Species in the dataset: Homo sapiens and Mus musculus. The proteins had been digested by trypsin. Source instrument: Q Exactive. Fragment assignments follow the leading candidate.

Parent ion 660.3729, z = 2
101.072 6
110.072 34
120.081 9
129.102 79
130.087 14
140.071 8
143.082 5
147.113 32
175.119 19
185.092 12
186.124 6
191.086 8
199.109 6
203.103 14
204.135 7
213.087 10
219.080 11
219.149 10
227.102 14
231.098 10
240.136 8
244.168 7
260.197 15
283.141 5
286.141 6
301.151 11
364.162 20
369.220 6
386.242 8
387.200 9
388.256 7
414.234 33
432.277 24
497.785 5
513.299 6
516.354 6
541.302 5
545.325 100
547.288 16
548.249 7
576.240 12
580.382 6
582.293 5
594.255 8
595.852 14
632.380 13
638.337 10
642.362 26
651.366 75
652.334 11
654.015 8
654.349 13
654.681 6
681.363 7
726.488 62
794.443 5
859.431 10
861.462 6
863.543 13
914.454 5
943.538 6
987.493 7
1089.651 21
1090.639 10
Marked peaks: 101.072 -> immonium Q, 110.072 -> immonium H, 129.102 -> y1-H2O, 130.087 -> y1-NH3, 147.113 -> y1, 199.109 -> internal TP, 203.103 -> a2, 213.087 -> b2-H2O, 227.102 -> internal PE, 231.098 -> b2, 260.197 -> y2, 364.162 -> internal PEH, 388.256 -> y3, 432.277 -> y7^2, 516.354 -> y4, 545.325 -> y9^2, 576.240 -> b5-H2O, 580.382 -> internal PLKQI, 594.255 -> b5, 595.852 -> y10^2, 651.366 -> parent-H2O^2, 726.488 -> y6, 863.543 -> y7, 1089.651 -> y9
ID: ETPEHPLKQIK
Match probability: 50%
Next best: ETPEHPLKQLK (50%)
These differ only by I and L, which have the same mass.
Observed mass: 1318.731 Da